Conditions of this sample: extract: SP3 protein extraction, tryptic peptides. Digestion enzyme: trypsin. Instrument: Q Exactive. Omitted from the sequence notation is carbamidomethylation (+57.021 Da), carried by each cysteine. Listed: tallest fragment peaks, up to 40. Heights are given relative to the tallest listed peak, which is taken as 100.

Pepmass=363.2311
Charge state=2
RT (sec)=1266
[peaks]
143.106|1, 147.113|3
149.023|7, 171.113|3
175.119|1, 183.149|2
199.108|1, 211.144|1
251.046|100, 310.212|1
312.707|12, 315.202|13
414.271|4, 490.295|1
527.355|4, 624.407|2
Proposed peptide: TPIVPAK
How sure: 99%
PTMs: none | Formula: C34H60N8O9 | Intensity explained: 27% | Cleavages seen: 5 of 6 | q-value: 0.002 | Precursor neutral mass: 724.448 Da
Annotated peaks: y1 147.113; y3 315.202; y4 414.271; y5 527.355; y6 624.407; y6^2 312.707; b2 199.108; a2 171.113; int PIV 310.212